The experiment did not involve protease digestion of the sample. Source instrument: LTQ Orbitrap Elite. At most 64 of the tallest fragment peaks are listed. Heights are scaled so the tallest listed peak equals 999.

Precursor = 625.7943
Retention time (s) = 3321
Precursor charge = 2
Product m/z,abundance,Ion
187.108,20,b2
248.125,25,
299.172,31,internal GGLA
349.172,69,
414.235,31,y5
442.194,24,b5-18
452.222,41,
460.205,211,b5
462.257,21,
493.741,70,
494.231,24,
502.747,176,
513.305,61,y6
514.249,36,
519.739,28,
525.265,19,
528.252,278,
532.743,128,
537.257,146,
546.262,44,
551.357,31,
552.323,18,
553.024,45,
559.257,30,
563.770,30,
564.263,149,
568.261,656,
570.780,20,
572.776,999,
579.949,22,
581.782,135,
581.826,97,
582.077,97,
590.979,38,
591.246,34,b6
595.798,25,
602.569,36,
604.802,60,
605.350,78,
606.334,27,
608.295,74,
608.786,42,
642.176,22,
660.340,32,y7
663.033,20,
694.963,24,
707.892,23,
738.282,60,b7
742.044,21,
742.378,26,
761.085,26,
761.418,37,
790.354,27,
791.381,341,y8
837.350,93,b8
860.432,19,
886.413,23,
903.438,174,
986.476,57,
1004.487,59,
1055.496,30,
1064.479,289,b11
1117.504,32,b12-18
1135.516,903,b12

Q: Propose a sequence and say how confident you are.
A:
1. VSSGEMM[Oxidation]VGGLAP, 99%

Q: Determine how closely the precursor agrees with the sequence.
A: A theoretical m/z of 625.7914 puts the error at +4.6 ppm.

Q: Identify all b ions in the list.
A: b2, b5, b6, b7, b8, b11 and b12.

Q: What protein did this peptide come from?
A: Glial fibrillary acidic protein (GFAP, P14136), residues 15 to 27.